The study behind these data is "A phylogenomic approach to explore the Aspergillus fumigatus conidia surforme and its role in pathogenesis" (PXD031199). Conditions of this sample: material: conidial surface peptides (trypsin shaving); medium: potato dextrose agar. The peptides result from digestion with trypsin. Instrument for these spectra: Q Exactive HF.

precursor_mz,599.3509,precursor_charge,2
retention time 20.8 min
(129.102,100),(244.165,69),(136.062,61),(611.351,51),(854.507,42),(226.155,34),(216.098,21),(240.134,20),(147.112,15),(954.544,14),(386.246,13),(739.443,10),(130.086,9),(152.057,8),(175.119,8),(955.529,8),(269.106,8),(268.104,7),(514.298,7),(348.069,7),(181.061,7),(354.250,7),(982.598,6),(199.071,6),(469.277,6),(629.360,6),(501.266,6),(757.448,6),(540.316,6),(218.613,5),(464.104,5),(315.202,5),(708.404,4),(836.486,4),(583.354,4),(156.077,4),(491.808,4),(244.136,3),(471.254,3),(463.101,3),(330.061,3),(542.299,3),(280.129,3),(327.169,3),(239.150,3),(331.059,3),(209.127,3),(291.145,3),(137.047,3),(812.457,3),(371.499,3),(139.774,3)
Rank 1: SQKPKKDAAPK
Confidence in the match: 99%
PTMs: none
Elemental formula: C52H92N16O16
Calculated monoisotopic mass: 1196.6877 Da
Share of listed intensity explained: 72%
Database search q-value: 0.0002
Residues whose order the peaks leave open: S1-Q2
Explained peaks:
129.102 y1-H2O+
244.165 y2+
611.351 y6-H2O+
854.507 y8+
226.155 y2-H2O+
216.098 b2+
240.134 int AAP
147.112 y1+
954.544 b9+
386.246 y4+
739.443 y7-H2O+
130.086 y1-NH3+
354.250 int KPK
982.598 y9+
199.071 b2-NH3+
469.277 int PKKD
629.360 y6+
501.266 y5+
757.448 y7+
540.316 int PKKDA
315.202 y3+
836.486 y8-H2O+
491.808 y9++
327.169 b3-NH3+
812.457 b7+